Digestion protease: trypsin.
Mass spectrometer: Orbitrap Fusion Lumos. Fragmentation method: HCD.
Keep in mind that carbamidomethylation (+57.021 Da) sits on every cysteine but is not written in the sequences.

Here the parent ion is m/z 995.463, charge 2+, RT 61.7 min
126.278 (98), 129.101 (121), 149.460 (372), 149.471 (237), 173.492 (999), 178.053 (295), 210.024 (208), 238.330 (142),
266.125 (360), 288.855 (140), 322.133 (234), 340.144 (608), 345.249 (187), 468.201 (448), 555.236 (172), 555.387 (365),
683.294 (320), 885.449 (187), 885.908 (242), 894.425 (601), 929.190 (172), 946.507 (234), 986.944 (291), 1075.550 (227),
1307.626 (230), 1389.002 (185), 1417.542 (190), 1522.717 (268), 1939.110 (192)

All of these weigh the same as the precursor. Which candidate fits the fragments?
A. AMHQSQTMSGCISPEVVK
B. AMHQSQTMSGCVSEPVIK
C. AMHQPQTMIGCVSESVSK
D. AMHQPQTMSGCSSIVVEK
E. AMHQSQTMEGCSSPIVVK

Choose E, AMHQSQTMEGCSSPIVVK.

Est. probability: 0.99
Fragment assignments: [(129.101, "y1-H2O"), (266.125, "internal HQ"), (322.133, "b3-H2O"), (340.144, "b3"), (345.249, "y3"), (468.201, "b4"), (555.236, "b5"), (555.387, "y5"), (683.294, "b6"), (885.908, "y16-NH3++"), (894.425, "y16++"), (946.507, "y9"), (986.944, "precursor-NH3++"), (1075.550, "y10"), (1307.626, "y12"), (1417.542, "b13-H2O"), (1522.717, "y14")]